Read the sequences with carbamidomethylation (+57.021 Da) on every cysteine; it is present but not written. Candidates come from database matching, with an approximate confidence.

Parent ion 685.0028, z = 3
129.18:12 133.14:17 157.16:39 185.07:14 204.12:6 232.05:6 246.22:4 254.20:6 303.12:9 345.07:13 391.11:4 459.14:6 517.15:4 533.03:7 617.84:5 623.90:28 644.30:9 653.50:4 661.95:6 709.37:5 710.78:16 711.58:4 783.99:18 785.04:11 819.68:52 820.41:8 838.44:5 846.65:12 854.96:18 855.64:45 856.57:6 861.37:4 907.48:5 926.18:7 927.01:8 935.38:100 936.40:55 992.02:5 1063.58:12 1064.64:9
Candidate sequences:
  ALCAAFDQLKPENGPHER (prob. 0.99)
Explained intensity: 67% | Cleavages seen: 9 of 17 | Observed mass: 2051.987 Da | Residues the ladder does not order: A1-L2, D7-L9, N13-R18
Marked peaks: 709.37 [y6] | 838.44 [y7] | 935.38 [y8] | 1063.58 [y9] | 710.78 [y12++] | 783.99 [y13++] | 819.68 [y14++] | 854.96 [y15++] | 623.90 [y16+++] | 185.07 [b2] | 345.07 [b3] | 820.41 [y7-H2O] | 157.16 [a2 or y1-H2O] | 644.30 [y11-NH3++ or y11-H2O++] | 936.40 [y8 isotope] | 1064.64 [y9 isotope]

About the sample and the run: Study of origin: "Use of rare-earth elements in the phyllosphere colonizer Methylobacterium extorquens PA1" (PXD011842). The specimen is from Methylorubrum extorquens PA1. Recorded for this sample: strain: PA1; material: bacterial cells. Enzyme used for proteolysis: trypsin. The mass spectrometer used was Orbitrap Fusion, with HCD as the fragmentation method. Fragment tolerance: 0.5 m/z.